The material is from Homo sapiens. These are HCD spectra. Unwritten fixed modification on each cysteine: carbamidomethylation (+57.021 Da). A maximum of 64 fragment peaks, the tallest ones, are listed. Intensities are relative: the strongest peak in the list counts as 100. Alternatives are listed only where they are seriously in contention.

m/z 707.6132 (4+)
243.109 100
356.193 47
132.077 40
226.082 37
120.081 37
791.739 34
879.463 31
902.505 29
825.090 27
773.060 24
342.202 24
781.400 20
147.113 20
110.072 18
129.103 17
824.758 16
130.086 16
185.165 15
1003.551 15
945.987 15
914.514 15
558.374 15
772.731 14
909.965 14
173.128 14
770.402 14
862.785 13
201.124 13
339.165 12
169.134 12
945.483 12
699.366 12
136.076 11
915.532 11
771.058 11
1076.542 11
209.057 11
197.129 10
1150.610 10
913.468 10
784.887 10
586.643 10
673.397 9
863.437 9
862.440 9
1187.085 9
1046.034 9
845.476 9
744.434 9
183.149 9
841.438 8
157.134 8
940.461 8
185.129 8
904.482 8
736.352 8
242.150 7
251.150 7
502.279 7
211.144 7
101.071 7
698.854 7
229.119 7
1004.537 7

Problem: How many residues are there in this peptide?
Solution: It contains 27 residues.

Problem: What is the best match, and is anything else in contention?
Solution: NQLVGPESIAHIGDVM[Oxidation]FTGTADGRVVK, 99%

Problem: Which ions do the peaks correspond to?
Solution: b2 (243.109) | b3 (356.193) | b2-NH3 (226.082) | Imm-F (120.081) | y23(3+) (791.739) | y9 (902.505) | y24(3+) isotope (825.090) | y22(3+) isotope (773.060) | y1 (147.113) | Imm-H (110.072) | y1-H2O (129.103) | y24(3+) (824.758) | y1-NH3 (130.086) | y10 (1003.551) | y18(2+) isotope (945.987) | y5 (558.374) | y22(3+) (772.731) | y17(2+) (909.965) | y3(2+) (173.128) | SI internal (201.124) | b3-NH3 (339.165) | y18(2+) (945.483) | y11 (1150.610) | y15(2+) (784.887) | y6 (673.397) | y25(3+) (862.440) | y23(2+) (1187.085) | y8 (845.476) | y7 (744.434) | y16(2+) (841.438) | IA-CO internal (157.134) | IA internal (185.129) | QL internal (242.150) | HI internal (251.150) | y10(2+) (502.279) | Imm-Q (101.071) | y13(2+) (698.854)

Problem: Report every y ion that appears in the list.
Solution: y1, y3, y5, y6, y7, y8, y9, y10, y11, y13, y15, y16, y17, y18, y22, y23, y24 and y25.

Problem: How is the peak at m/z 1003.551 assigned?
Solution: m/z 1003.551: y10, the last 10 residues (TGTADGRVVK), charge 1+.